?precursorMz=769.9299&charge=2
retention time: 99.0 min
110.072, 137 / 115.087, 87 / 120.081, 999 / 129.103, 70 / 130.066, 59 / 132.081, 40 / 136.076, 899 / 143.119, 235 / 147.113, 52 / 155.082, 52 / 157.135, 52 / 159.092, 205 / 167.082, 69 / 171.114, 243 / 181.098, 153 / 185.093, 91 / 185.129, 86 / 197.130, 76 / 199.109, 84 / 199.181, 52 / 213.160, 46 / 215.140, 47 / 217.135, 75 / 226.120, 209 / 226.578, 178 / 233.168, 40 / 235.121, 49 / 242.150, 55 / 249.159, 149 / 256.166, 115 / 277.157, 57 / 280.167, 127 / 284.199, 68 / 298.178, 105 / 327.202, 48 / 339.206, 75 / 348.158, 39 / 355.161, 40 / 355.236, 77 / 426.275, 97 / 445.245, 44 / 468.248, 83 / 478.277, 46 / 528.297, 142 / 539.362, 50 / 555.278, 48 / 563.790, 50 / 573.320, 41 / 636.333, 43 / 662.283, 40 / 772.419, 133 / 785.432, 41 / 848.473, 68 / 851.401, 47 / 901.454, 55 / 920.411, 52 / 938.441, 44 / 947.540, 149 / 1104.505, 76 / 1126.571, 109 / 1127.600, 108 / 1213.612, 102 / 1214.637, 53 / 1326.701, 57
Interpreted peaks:
147.113	y1 +K
528.297	y4 +PHF
772.419	y6 +PF
901.454	y7 +E
1126.571	y9 +PQ
563.790	y9++
1213.612	y10 +S
1326.701	y11 +L
213.160	b2 +VL
129.103	y1-H2O
277.157	y2-NH3
555.278	y9-NH3++
280.167	internal-LSP-H2O
298.178	internal-LSP
355.161	internal-PQE
110.072	imm H
120.081	imm F
Peptide call: VLLSPQEPFPHFK
Assignment confidence: probable
Modifications: none
Monoisotopic mass: 1537.8293 Da
Precursor mass error: +10.4 ppm
Matched intensity: 33%
Observed mass: 1537.845 Da
Stretches of unproven order: V1-L2, P5-Q6, P8-F9, P10-F12

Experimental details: The specimen is from Arabidopsis thaliana. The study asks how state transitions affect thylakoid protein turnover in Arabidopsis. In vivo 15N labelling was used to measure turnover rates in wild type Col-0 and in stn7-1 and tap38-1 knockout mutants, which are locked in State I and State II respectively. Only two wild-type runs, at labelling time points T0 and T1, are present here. Proteins were subjected to digestion with trypsin. Acquired on Orbitrap Exploris 240 with HCD.